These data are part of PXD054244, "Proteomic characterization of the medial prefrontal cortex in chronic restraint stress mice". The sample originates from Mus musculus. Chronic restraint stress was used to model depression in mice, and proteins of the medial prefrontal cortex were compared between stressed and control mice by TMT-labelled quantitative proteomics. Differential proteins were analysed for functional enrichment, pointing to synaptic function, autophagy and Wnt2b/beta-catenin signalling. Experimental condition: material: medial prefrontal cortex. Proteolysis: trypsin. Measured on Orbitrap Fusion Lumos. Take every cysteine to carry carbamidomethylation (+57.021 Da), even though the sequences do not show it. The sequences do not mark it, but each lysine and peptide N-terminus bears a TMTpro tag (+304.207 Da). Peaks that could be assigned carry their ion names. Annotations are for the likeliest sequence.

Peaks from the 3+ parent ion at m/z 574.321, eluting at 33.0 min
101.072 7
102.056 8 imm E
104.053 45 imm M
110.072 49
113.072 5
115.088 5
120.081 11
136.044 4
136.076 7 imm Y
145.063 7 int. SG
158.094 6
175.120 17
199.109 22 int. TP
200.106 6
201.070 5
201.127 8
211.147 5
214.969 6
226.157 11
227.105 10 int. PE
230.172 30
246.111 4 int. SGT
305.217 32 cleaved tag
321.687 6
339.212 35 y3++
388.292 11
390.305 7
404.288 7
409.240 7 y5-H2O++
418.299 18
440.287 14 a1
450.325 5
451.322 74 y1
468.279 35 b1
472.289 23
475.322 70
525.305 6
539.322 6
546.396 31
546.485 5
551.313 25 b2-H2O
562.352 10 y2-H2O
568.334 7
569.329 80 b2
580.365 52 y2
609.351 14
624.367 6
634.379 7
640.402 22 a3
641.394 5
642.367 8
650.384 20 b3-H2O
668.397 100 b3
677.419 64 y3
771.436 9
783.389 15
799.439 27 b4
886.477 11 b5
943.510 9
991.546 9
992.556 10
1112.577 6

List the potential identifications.
* YTVMSGTPEK (very high, 99%)

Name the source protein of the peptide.
Rap guanine nucleotide exchange factor 3 (Rapgef3, Q8VCC8), residues 386 to 395 (not unique: other genes encoding it, 1).

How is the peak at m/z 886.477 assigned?
Assignment for m/z 886.477: b5, i.e. the first 5 residues (YTVMS), charge 1+.